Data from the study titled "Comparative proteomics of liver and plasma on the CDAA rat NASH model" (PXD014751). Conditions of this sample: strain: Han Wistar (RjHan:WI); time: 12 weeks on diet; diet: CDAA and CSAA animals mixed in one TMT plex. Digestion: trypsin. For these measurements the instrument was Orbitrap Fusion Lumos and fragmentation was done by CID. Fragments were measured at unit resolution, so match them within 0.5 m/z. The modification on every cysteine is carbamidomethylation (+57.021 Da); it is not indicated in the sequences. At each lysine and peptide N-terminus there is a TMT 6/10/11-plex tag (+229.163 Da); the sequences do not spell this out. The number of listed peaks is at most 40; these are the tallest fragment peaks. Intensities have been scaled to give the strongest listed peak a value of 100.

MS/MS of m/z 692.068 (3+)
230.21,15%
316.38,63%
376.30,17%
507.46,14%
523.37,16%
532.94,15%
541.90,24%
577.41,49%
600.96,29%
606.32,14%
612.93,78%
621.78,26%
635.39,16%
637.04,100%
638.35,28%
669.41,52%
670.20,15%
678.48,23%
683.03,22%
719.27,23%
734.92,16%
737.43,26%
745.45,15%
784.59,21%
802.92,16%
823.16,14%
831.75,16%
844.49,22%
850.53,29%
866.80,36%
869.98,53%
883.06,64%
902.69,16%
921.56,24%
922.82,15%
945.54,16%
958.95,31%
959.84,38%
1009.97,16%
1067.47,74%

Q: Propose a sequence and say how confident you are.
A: LSSLDVTHAALVDKF (high)

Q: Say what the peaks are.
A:
m/z 523.37: y2
m/z 532.94: b8-18(2+)
m/z 541.90: b8(2+)
m/z 577.41: b9(2+)
m/z 612.93: b10(2+)
m/z 637.04: b14(3+)
m/z 638.35: y3
m/z 669.41: b11(2+)
m/z 737.43: y4
m/z 745.45: b5
m/z 823.16: y13(2+)
m/z 844.49: b6
m/z 850.53: y5
m/z 866.80: y14(2+)
m/z 921.56: y6
m/z 945.54: b7

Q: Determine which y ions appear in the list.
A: y2, y3, y4, y5, y6, y13 and y14.